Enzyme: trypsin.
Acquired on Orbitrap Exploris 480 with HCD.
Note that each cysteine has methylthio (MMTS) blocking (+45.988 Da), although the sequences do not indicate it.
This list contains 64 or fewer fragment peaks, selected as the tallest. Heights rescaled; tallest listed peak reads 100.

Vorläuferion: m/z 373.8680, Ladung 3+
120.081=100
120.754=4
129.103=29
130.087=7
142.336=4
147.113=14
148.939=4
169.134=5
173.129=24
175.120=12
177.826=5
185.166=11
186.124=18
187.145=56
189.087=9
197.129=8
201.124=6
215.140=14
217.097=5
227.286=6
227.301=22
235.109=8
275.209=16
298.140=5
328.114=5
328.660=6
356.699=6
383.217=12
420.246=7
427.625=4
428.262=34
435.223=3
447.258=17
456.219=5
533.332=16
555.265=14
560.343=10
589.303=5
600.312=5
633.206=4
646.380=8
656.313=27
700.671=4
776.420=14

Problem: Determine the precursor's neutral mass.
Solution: 1118.582 Da [(m/z − 1.00728) × 3].

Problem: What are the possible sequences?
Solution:
- TLESELGDKK	99%

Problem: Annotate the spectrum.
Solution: 147.11 y1+ +K, 275.21 y2+ +K, 447.26 y4+ +GD, 560.34 y5+ +L, 776.42 y7+ +SE, 215.14 b2+ +TL, 129.10 y1-H2O+, 130.09 y1-NH3+, 197.13 b2-H2O+, 187.15 a2+